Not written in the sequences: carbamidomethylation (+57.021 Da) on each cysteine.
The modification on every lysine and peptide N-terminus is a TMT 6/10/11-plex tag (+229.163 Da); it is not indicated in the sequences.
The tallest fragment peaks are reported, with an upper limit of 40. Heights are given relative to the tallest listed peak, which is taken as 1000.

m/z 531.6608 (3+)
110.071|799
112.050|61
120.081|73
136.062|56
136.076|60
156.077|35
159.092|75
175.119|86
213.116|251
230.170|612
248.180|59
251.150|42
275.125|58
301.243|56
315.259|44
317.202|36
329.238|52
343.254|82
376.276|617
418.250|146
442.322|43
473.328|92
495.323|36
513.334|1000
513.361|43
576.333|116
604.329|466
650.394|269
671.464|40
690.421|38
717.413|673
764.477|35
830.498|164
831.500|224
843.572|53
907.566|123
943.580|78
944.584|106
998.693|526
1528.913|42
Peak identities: y2 (513.334), immonium H (110.071), b4 (717.413), y1 (376.276), intact tag (230.170), b3 (604.329), y3 (650.394), b5 (830.498), b2 (418.250), a3 (576.333), b6 (943.580), immonium W (159.092), int. HH (275.125), int. LH (251.150), y6(2+) (495.323), b1 (317.202)
Best match: STWLILHHK
Certainty: 99%
Alternative assignments: none
Error: +0.1 ppm; Share of listed intensity explained: 69%; Cleavages seen: 8 of 8; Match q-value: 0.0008; Measured neutral mass: 1591.961 Da; Residues whose order the peaks leave open: none

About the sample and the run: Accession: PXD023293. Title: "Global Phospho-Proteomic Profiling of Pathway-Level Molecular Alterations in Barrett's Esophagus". The specimen is from Homo sapiens. Sample conditions: material: esophageal biopsy; multiplexed: Barrett's esophagus, paired adjacent normal and non-Barrett's control biopsies. Digested with trypsin. Instrument: Q Exactive HF-X. The peak lists were processed by MaxQuant, which moves fragments of known charge to their 1+ m/z.